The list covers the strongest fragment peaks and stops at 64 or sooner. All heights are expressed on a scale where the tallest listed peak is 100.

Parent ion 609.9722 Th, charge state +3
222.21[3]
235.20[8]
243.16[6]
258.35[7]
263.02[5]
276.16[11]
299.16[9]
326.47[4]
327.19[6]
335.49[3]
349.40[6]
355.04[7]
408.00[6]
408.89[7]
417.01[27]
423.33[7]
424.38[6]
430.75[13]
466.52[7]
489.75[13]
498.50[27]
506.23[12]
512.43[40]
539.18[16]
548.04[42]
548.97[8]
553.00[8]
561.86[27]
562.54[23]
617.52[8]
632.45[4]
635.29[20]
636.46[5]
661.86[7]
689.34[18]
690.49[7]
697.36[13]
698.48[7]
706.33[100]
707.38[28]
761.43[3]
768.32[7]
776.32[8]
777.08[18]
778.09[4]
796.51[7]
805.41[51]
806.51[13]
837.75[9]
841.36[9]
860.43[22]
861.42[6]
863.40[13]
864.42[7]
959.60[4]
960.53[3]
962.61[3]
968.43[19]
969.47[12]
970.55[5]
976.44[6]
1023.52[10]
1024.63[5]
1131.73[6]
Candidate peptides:
* [Delta:H(2)C(2)]-KGKEEVYYVAETEEK (confidence 0.80)
* other (confidence 0.20)
Neutral mass: 1826.895 Da
Peak annotations:
| m/z | ion |
|---|---|
| 276.16 | y2 +EK |
| 506.23 | y4 +TE |
| 635.29 | y5 +E |
| 706.33 | y6 +A |
| 805.41 | y7 +V |
| 968.43 | y8 +Y |
| 837.75 | y14^2 |
| 235.20 | b4^2 |
| 697.36 | b6 +EV |
| 349.40 | b6^2 |
| 860.43 | b7 +Y |
| 430.75 | b7^2 |
| 1023.52 | b8 +Y |
| 512.43 | b8^2 |
| 561.86 | b9^2 +V |
| 661.86 | b11^2 +AE |
| 777.08 | b13^2 +TE |
| 841.36 | b14^2 +E |
| 689.34 | y6-NH3 |
| 636.46 | y5 13C |
| 690.49 | y6-NH3 13C |
| 698.48 | b6 13C |
| 707.38 | y6 13C |
| 806.51 | y7 13C |
| 861.42 | b7 13C |
| 969.47 | y8 13C |
| 1024.63 | b8 13C |

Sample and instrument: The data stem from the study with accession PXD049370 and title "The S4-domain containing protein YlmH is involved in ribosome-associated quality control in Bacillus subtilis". Sample from Bacillus subtilis subsp. subtilis str. 168. The study looks for new ribosome rescue factors in Bacillus subtilis and identifies YlmH as a ribosome-associated quality control factor. Proteomics of anti-FLAG pull-downs (YlmH-FLAG, other tagged proteins and an untagged control) confirmed that YlmH co-purifies with 50S ribosomal subunit proteins. Recorded for this sample: strain: 168; material: cells; medium: LB; extract: anti-FLAG affinity pull-down, in-gel tryptic digest. Enzyme: trypsin. Which instrument? Q Exactive Plus. Fragment tolerance: 0.5 m/z.